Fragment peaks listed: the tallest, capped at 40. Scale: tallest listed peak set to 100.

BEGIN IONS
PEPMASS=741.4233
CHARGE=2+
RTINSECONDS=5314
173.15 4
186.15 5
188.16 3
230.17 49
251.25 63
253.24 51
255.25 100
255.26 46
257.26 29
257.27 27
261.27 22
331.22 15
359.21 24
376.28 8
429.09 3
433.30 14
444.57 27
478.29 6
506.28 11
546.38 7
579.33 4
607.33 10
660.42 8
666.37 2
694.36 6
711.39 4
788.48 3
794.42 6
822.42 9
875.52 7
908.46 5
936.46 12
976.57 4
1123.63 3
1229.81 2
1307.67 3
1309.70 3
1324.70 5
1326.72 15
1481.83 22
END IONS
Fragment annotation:
376.28 y1 +K[TMT6plex]
433.30 y2 +G
546.38 y3 +L
660.42 y4 +N
788.48 y5 +Q
875.52 y6 +S
976.57 y7 +T
1123.63 y8 +F
359.21 b1 +[TMT6plex]-E
506.28 b2 +F
607.33 b3 +T
694.36 b4 +S
822.42 b5 +Q
936.46 b6 +N
331.22 a1
478.29 a2
579.33 a3
666.37 a4
794.42 a5
908.46 a6
1481.83 precursor
230.17 whole tag
Proposed peptide: [TMT6plex]-EFTSQNLGK[TMT6plex] - 0.99
Modified residues: a TMT 6/10/11-plex tag on the N-terminus and a TMT 6/10/11-plex tag on K9; Monoisotopic mass: 1480.8291 Da; Backbone bonds with an ion: 8 of 8; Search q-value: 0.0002; Taxon: Cyprinodon variegatus; Precursor neutral mass: 1480.832 Da; Order not fixed by the main ion series: none

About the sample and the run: Organism: Cyprinodon variegatus. Recorded for this sample: run type: fraction series; material: liver; sex: male; TMT mix: 5 ethinyl estradiol 100 ng/L pools and 5 solvent control (DMSO) pools; time: 7 days exposure. The digest was prepared with trypsin. MS used: LTQ Orbitrap Elite.